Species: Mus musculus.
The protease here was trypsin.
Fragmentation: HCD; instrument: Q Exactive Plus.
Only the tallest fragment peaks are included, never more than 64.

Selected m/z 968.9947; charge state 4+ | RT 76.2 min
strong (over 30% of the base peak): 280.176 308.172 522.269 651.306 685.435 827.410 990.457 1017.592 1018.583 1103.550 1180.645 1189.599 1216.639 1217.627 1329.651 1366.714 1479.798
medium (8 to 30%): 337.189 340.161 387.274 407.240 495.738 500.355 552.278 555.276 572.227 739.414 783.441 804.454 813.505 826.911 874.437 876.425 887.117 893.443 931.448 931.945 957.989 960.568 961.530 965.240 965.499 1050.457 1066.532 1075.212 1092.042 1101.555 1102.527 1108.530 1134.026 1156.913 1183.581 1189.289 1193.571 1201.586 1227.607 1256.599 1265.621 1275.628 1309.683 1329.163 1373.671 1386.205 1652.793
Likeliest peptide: (+57.02)-HLVDEPQNLIKQNC(+57.02)DQFEKLGEYGFQNALIVR, 40% or H(+57.02)LVDEPQNLIKQNC(+57.02)DQFEKLGEYGFQNALIVR, 30%
Measured neutral mass: 3871.950 Da
Peak labels for the first candidate: {"y3": 387.274, "y4": 500.355, "y6": 685.435, "y7": 813.505, "y8": 960.568, "y9": 1017.592, "y10": 1180.645, "y11": 1309.683, "y12": 1366.714, "y13": 1479.798, "y14^2": 804.454, "y22^2": 1329.163, "b2": 308.172, "b3": 407.240, "b4": 522.269, "b5": 651.306, "b7": 876.425, "b8": 990.457, "b8^2": 495.738, "b9": 1103.550, "b9^2": 552.278, "b10": 1216.639, "b15^2": 931.448, "y21-17^2": 1256.599, "a2": 280.176, "int. PQN": 340.161, "b15^2 M+1": 931.945}